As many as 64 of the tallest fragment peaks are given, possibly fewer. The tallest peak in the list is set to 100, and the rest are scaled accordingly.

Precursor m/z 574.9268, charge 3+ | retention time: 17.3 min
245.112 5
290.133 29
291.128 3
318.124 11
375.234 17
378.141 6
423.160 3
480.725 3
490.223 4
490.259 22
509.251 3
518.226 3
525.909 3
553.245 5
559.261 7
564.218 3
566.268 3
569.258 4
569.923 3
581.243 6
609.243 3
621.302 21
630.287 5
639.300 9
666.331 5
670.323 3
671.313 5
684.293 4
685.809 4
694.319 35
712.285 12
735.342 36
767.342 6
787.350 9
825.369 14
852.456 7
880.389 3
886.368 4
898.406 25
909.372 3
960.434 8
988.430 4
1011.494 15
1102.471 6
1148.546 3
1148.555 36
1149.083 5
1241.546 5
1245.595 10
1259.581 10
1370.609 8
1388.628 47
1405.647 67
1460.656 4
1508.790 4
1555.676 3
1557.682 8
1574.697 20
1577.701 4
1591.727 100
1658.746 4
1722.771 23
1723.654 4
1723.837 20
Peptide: MWQEHLYNMDSLR, almost certain
Modifications: none
Elemental formula: C75H111N21O22S2
Explained intensity: 77%
Bonds covered: 10 of 12
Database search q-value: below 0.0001
Protein match: Protein translocase subunit SecA (secA, B2UPV6)
Protein positions: 916-928
Taxon: Akkermansia muciniphila
Precursor neutral mass: 1721.759 Da
Marked peaks:
375.234 y3
490.259 y4
621.302 y5
735.342 y6
898.406 y7
1011.494 y8
1148.555 y9
639.300 y10 2+
1405.647 y11
1591.727 y12
318.124 b2
712.285 b5
825.369 b6
988.430 b7
1102.471 b8
880.389 y7-H2O
566.268 y9-NH3 2+
1259.581 y10-H2O
630.287 y10-H2O 2+
1388.628 y11-NH3
694.319 y11-H2O 2+
1574.697 y12-NH3
290.133 a2
684.293 a5
960.434 a7
569.258 p-NH3 3+
1722.771 p
581.243 int. WQEH

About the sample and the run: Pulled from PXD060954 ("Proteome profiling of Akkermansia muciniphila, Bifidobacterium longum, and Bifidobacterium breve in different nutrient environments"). Species of origin: Akkermansia muciniphila ATCC BAA-835. Conditions of this sample: strain: ATCC BAA-835; treatment: monoculture; medium: BHI base medium; material: cell pellet; time: 24 h. Proteins were digested with trypsin. The mass spectrometer used for acquisition was timsTOF Pro.